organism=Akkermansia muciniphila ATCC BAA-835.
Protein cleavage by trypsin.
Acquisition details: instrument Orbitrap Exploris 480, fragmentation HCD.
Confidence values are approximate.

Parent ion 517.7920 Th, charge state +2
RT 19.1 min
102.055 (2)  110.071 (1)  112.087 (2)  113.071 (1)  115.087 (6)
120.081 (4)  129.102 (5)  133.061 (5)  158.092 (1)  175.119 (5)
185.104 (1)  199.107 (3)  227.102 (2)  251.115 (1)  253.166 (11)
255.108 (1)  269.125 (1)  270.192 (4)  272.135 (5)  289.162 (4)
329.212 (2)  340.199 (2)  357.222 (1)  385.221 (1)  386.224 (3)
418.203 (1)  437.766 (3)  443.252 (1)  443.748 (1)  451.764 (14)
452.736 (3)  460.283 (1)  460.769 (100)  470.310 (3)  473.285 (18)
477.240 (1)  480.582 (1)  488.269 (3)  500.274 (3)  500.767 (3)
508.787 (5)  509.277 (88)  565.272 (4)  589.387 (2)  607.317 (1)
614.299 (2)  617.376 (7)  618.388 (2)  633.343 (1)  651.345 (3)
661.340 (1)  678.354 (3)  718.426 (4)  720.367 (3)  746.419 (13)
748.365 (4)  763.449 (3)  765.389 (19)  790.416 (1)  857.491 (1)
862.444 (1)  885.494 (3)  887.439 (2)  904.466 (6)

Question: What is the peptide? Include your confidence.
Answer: IRSLFERN (confidence 99%)

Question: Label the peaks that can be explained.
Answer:
133.061 y1 +N
289.162 y2 +R
418.203 y3 +E
565.272 y4 +F
678.354 y5 +L
765.389 y6 +S
270.192 b2 +IR
357.222 b3 +S
470.310 b4 +L
617.376 b5 +F
746.419 b6 +E
451.764 b7^2+ +R
272.135 y2-NH3
748.365 y6-NH3
904.466 y7-NH3
452.736 y7-NH3^2+
253.166 b2-NH3
340.199 b3-NH3
885.494 b7-NH3
443.252 b7-NH3^2+
718.426 a6
508.787 p-H2O^2+
509.277 p-NH3^2+
102.055 imm. E
112.087 imm. R-NH3
120.081 imm. F

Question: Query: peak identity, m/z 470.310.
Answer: That peak, m/z 470.310, is b4: the first 4 residues (IRSL), charge 1+.

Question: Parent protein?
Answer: Ketol-acid reductoisomerase (NADP(+)) (ilvC, B2URB8), residues 319 to 326.

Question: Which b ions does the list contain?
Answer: b2, b3, b4, b5, b6 and b7.